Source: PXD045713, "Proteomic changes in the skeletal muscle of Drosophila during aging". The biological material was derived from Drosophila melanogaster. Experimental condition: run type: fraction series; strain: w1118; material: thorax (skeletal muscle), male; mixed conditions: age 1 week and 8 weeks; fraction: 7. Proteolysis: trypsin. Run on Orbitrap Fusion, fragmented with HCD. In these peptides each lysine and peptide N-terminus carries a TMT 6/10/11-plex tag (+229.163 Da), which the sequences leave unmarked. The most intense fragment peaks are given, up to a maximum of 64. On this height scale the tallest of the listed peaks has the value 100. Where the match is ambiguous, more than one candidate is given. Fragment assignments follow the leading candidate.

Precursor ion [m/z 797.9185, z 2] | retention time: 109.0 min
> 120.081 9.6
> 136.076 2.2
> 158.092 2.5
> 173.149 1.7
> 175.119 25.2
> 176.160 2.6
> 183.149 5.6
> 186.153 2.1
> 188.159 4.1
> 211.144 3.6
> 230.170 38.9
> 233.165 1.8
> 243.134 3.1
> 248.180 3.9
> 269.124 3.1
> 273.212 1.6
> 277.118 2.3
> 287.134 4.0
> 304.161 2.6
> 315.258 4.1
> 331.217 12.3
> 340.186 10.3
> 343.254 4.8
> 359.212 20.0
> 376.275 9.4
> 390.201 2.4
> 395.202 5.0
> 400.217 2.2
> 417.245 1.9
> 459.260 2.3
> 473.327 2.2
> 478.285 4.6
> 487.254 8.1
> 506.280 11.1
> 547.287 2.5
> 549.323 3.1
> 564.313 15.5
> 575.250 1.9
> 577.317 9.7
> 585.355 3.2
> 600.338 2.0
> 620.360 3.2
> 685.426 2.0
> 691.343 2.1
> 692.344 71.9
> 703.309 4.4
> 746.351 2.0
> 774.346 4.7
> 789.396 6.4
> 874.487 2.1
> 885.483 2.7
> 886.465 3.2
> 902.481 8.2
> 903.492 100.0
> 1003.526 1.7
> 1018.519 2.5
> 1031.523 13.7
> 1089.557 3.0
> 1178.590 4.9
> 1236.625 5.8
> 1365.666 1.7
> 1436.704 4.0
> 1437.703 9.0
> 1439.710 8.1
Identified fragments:
- 175.119: y1 +R
- 304.161: y2 +E
- 417.245: y3 +I
- 564.313: y4 +F
- 903.492: y7 +PIE
- 1018.519: y8 +D
- 1089.557: y9 +A
- 1236.625: y10 +F
- 359.212: b1 +E
- 506.280: b2 +F
- 577.317: b3 +A
- 692.344: b4 +D
- 789.396: b5 +P
- 902.481: b6 +I
- 1031.523: b7 +E
- 1178.590: b8 +F
- 158.092: y1-NH3
- 287.134: y2-NH3
- 400.217: y3-NH3
- 547.287: y4-NH3
- 885.483: y7-H2O
- 886.465: y7-NH3
- 331.217: a1
- 478.285: a2
- 549.323: a3
- 874.487: a6
- 1003.526: a7
- 183.149: internal PI-CO
- 211.144: internal PI
- 243.134: internal IE
- 277.118: internal EF
- 340.186: internal PIE
- 390.201: internal IEF
- 487.254: internal PIEF
- 600.338: internal PIEFI
- 120.081: F immonium
- 230.170: tag ion
What it could be:
* EFADPIEFIER - very high
Modified residues: only the fixed ones
Molecular formula: C71[13C]4H112N15[15N]O22
Mass error: -1.1 ppm
Matched intensity: 82%
Bond coverage: 10 of 10
Protein: Jumonji, AT rich interactive domain protein 2 (Jarid2, Q9VT00)
Position in protein: 1750-1760